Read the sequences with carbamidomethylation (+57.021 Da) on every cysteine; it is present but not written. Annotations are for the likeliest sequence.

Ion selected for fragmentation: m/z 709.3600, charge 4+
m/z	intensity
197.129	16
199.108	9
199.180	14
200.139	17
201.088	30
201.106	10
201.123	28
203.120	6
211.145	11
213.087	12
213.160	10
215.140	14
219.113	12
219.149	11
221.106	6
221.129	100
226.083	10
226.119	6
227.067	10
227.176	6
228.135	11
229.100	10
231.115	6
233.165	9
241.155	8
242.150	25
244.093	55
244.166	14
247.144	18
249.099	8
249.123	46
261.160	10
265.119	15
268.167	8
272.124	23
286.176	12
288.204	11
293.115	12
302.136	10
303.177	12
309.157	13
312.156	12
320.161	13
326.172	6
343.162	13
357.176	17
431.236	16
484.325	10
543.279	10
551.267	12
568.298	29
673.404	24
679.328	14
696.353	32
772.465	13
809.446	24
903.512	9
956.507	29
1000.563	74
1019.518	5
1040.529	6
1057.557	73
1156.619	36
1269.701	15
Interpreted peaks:
- 303.177: y2 +QR
- 431.236: y3 +Q
- 568.298: y4 +H
- 696.353: y5 +Q
- 809.446: y6 +L
- 956.507: y7 +F
- 1057.557: y8 +T
- 1156.619: y9 +V
- 1269.701: y10 +L
- 249.123: b2 +TF
- 320.161: b3 +A
- 551.267: y4-NH3
- 679.328: y5-NH3
- 1040.529: y8-NH3
- 231.115: b2-H2O
- 221.129: a2
- 272.124: int AEA
- 302.136: int SVD
- 343.162: int VDQ
- 357.176: int DQL
Call: TFAEAAGSGETLSVDQLVTFLQHQQR at M+1
Estimated confidence: 90%
Elemental formula: C123H193N35O42
Calculated mass: 2832.4042 Da
Backbone bonds with an ion: 11 of 25
Protein match: 1-phosphatidylinositol 4,5-bisphosphate phosphodiesterase delta-1 (PLCD1, P51178)
Position in protein: 217-242
Species: Homo sapiens
Stretches of unproven order: T1-F2, E4-Q16, Q25-R26

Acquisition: Sample species: Homo sapiens. Experimental condition: material: urinary exosomes. Proteins were cut into peptides with trypsin. The spectra were recorded with HCD fragmentation.